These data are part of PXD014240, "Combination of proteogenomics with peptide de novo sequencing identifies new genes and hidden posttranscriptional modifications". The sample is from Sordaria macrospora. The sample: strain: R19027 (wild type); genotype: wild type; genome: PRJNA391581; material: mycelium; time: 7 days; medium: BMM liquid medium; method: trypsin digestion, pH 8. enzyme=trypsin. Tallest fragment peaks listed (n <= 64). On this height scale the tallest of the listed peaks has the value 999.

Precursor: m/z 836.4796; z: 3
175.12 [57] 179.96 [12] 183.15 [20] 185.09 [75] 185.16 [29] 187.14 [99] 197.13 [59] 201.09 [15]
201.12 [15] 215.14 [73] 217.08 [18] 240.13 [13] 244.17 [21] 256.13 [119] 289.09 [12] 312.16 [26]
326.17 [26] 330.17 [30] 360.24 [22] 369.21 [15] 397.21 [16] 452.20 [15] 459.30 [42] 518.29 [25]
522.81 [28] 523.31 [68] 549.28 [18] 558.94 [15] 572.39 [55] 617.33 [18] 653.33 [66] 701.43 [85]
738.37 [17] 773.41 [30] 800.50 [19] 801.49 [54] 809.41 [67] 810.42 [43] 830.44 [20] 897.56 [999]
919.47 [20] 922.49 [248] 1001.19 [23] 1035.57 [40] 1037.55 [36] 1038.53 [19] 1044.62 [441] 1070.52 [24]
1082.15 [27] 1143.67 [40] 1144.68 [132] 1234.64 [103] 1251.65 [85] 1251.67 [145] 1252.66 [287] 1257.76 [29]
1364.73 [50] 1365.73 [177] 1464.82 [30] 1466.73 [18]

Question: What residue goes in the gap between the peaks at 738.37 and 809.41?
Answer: The step is 71.04; alanine (A) has residue mass 71.04 and matches it.

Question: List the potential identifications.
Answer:
1. TLTAVHDAILTDLVFPVEIVGKR (99%)

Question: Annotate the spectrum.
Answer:
175.12	y1
360.24	y3
459.30	y4
572.39	y5
701.43	y6
800.50	y7
897.56	y8
1044.62	y9
522.81	y9^2
1143.67	y10
215.14	b2
738.37	b7
809.41	b8
922.49	b9
1035.57	b10
518.29	b10^2
1251.65	b12
1364.73	b13
197.13	b2-18
369.21	b4-18
617.33	b12-18^2
187.14	a2
217.08	int. TD
326.17	int. PVE
330.17	int. LTD

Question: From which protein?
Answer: 40S ribosomal protein S7 (SMACR_06672, A0A8S8ZP33), residues 127 to 149.